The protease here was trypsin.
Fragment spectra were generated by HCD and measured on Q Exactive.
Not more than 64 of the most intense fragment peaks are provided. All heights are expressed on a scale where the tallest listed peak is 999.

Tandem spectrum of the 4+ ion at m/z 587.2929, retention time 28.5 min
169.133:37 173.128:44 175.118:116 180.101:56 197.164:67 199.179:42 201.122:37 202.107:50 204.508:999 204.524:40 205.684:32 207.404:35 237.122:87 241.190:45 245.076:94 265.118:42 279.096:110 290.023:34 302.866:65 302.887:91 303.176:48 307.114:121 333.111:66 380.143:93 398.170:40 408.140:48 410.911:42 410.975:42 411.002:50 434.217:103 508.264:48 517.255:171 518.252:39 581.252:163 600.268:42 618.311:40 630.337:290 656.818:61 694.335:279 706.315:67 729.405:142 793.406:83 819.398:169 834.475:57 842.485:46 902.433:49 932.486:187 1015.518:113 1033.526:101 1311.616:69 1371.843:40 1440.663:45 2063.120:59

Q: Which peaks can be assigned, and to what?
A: y1 at 175.118; y2 at 303.176; int. TYD at 380.143; int. YDE at 408.140; y3 at 434.217; b9-H2O 2+ at 508.264; y4-CH4SO at 517.255; y4 at 581.252; y5-CH4SO at 630.337; y5 at 694.335; int. PIHNED at 706.315; y6-CH4SO at 729.405; y6 at 793.406; b7 at 819.398; y7-CH4SO at 842.485; b8 at 932.486; b9-H2O at 1015.518; b9 at 1033.526; b11 at 1311.616; b12 at 1440.663

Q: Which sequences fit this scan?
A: IPIHNEDITYDELVLM(+15.99)MQR
Reliability: 95%
Next best: none

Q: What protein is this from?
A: TFG protein (Tfg, Q9Z1A1), residues 24 to 42.

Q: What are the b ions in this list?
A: b7, b8, b9, b11 and b12.